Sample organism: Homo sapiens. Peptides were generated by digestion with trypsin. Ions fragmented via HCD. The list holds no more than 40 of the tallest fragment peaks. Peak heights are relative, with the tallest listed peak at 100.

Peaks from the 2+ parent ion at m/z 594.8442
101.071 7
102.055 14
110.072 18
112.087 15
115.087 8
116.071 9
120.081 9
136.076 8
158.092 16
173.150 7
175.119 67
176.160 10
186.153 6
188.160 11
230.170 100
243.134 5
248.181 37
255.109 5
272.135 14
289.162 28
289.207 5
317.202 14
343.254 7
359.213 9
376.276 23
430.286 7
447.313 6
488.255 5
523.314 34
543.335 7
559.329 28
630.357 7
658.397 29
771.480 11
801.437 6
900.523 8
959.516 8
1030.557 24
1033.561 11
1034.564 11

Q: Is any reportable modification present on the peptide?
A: Yes. What should be reported: a TMT 6/10/11-plex tag on the N-terminus.

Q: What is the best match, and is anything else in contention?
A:
#1 (+229.16)-SIEVIENR	almost certain, 99%

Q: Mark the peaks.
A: 102.06 is immonium E; 112.09 is immonium R-NH3; 158.09 is y1-NH3; 175.12 is y1; 230.17 is tag ion; 272.14 is y2-NH3; 289.16 is y2; 289.21 is a1; 317.20 is b1; 430.29 is b2; 559.33 is b3; 630.36 is y5; 658.40 is b4; 771.48 is b5; 900.52 is b6

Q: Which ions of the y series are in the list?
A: y1, y2 and y5.

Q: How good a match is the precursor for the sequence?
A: The calculated m/z comes out at 594.8429, for an error of +2.1 ppm.